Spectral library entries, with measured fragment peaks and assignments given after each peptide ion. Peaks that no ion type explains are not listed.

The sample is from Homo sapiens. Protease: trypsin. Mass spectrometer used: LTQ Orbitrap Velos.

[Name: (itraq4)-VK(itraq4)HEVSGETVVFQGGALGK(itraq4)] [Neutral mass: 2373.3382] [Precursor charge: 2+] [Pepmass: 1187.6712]
#Product m/z | rel. int. % | Ion
120.080 | 7 | imm(F)
145.108 | 27 | cleaved tag
244.181 | 3 | b1
291.214 | 44 | y1
348.236 | 100 | y2
461.319 | 35 | y3
488.381 | 11 | a2
516.374 | 31 | b2
532.357 | 17 | y4
539.307 | 8 | internal K(itraq4)HE
589.377 | 17 | y5
619.343 | 38 | b9-H2O++
625.439 | 22 | a3
628.345 | 12 | b9++
646.399 | 37 | y6
653.429 | 19 | b3
668.881 | 5 | b10-H2O++
669.376 | 5 | b10-H2O++ isotope
754.474 | 6 | a4
757.432 | 10 | y7-NH3
782.474 | 24 | b4
881.545 | 8 | b5
921.532 | 9 | y8
1237.676 | 4 | b9-H2O
$$$$
Probability correct: 0.99

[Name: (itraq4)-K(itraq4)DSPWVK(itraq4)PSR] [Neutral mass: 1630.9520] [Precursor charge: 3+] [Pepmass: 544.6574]
#Product m/z | rel. int. % | Ion
145.108 | 24 | cleaved tag
175.119 | 43 | y1
266.671 | 52 | b2++
310.187 | 25 | b3++
316.204 | 15 | y4++
342.177 | 9 | y3-NH3
349.708 | 17 | b4-H2O++
358.712 | 16 | b4++
359.204 | 68 | y3
365.739 | 24 | y5++
451.753 | 27 | b5++
458.779 | 11 | y6++
501.286 | 10 | b6++
507.306 | 45 | y7++
532.335 | 66 | b2
538.655 | 36 | precursor-H2O+++
550.821 | 100 | y8++
601.358 | 13 | b3-H2O
608.337 | 7 | y9++
619.367 | 12 | b3
631.403 | 64 | y4
637.387 | 50 | b7++
729.424 | 8 | b9++
730.472 | 53 | y5
874.509 | 8 | a5
902.500 | 12 | b5
916.552 | 19 | y6
1100.637 | 8 | y8
$$$$
Probability correct: 0.99

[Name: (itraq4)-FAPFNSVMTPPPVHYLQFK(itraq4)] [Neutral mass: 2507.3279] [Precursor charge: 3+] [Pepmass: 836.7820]
#Product m/z | rel. int. % | Ion
104.053 | 10 | imm(M)
110.071 | 24 | imm(H)
120.081 | 10 | imm(F)
136.076 | 6 | imm(Y)
145.108 | 17 | cleaved tag
167.118 | 5 | internal PP-CO
195.113 | 8 | internal PP
215.085 | 6 | internal MT-H2O
217.133 | 7 | internal PF-CO
233.095 | 8 | internal MT
245.129 | 7 | internal PF
264.184 | 4 | a1
273.136 | 5 | internal HY-CO
291.215 | 29 | y1
292.179 | 14 | b1
294.181 | 5 | internal PPV
301.131 | 6 | internal HY
359.172 | 7 | internal PFN
363.214 | 10 | b2
391.236 | 6 | internal PPPV
431.241 | 8 | internal PPVH
438.284 | 25 | y2
446.203 | 6 | internal PFNS
460.271 | 4 | b3
490.278 | 22 | y6++
528.298 | 7 | internal PPPVH
548.334 | 6 | y3-H2O
549.317 | 11 | y3-NH3
566.347 | 10 | y3
579.338 | 5 | a4
588.340 | 18 | y8++
607.337 | 21 | b4
636.865 | 100 | y9++
679.427 | 37 | y4
685.392 | 62 | y10++
721.381 | 26 | b5
790.402 | 42 | b6-H2O
808.411 | 43 | b6
842.490 | 32 | y5
889.467 | 19 | b7-H2O
907.482 | 18 | b7
979.551 | 13 | y6
1038.520 | 5 | b8
1175.669 | 15 | y8
1272.723 | 22 | y9
1369.769 | 16 | y10
$$$$
Probability correct: 0.99

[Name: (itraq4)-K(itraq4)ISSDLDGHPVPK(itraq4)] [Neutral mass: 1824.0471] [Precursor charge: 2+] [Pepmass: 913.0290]
#Product m/z | rel. int. % | Ion
110.071 | 18 | imm(H)
145.107 | 7 | cleaved tag
167.093 | 4 | internal GH-CO
169.133 | 4 | internal PV-CO
195.088 | 2 | internal GH
197.129 | 1 | internal PV
235.118 | 2 | internal HP
291.215 | 26 | y1
292.141 | 1 | internal GHP
370.257 | 4 | y2-H2O
388.267 | 100 | y2
417.306 | 5 | b1
487.334 | 2 | y3
502.395 | 3 | a2
524.299 | 3 | b7++
530.390 | 4 | b2
552.810 | 3 | b8++
584.389 | 4 | y4
599.407 | 2 | b3-H2O
617.421 | 1 | b3
621.336 | 2 | b9++
686.442 | 2 | b4-H2O
819.481 | 13 | b5
932.560 | 2 | b6
1047.594 | 3 | b7
1104.612 | 2 | b8
1213.674 | 2 | a9
1241.669 | 2 | b9
$$$$
Probability correct: 0.99

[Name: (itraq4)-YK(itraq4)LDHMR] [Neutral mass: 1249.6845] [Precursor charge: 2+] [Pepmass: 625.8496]
#Product m/z | rel. int. % | Ion
104.053 | 4 | imm(M)
110.071 | 35 | imm(H)
112.087 | 5 | imm(R-NH3)
145.108 | 26 | cleaved tag
157.109 | 4 | y1-H2O
158.093 | 14 | y1-NH3
175.120 | 81 | y1
241.113 | 4 | internal HM-CO
253.094 | 7 | internal DH
269.108 | 20 | internal HM
280.180 | 4 | a1
289.134 | 7 | y2-NH3
306.161 | 10 | y2
308.174 | 4 | b1
366.180 | 5 | internal LDH
404.745 | 42 | b4++
426.194 | 16 | y3-NH3
443.220 | 100 | y3
464.267 | 4 | b5-H2O++
473.276 | 11 | b5++
501.318 | 11 | internal K(itraq4)LD
502.313 | 3 | internal K(itraq4)LD isotope
541.219 | 4 | y4-NH3
552.378 | 8 | a2
558.245 | 4 | y4
580.371 | 19 | b2
638.376 | 3 | internal K(itraq4)LDH
671.333 | 8 | y5
693.459 | 7 | b3
808.484 | 40 | b4
943.530 | 3 | y6
$$$$
Probability correct: 0.99

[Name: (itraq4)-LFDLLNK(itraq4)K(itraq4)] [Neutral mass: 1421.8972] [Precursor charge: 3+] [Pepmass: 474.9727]
#Product m/z | rel. int. % | Ion
120.081 | 20 | imm(F)
145.108 | 38 | cleaved tag
230.198 | 12 | a1
258.193 | 17 | b1
263.102 | 6 | internal FD
282.210 | 7 | y2++
291.215 | 54 | y1
339.231 | 11 | y3++
376.186 | 11 | internal FDL
395.773 | 19 | y4++
405.262 | 5 | b2
452.315 | 100 | y5++
469.299 | 9 | precursor-NH3+++
489.273 | 4 | internal FDLL
509.829 | 25 | y6++
520.289 | 55 | b3
563.412 | 12 | y2
574.854 | 5 | y7-NH3++
583.363 | 70 | y7++
633.373 | 14 | b4
677.455 | 27 | y3
746.460 | 4 | b5
790.539 | 13 | y4
$$$$
Probability correct: 0.99